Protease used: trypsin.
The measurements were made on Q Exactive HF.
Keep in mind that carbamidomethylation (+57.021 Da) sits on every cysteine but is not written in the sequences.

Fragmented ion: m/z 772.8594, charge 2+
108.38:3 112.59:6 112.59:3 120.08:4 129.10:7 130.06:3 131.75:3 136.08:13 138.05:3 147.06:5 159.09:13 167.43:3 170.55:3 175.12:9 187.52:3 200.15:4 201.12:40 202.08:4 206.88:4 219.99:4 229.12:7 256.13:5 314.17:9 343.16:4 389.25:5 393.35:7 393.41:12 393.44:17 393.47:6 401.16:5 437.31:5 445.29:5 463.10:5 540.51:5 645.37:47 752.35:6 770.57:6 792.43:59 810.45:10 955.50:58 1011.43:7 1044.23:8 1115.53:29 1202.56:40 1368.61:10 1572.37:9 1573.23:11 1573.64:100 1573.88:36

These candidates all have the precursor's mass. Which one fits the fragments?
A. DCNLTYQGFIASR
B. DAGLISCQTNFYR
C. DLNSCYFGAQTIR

Answer C: DLNSCYFGAQTIR.

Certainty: 99%
Fragment ions:
175.12  y1
389.25  y3
645.37  y6
792.43  y7
955.50  y8
1115.53  y9
1202.56  y10
229.12  b2
343.16  b3
201.12  a2
202.08  internal NS
120.08  imm(F)
136.08  imm(Y)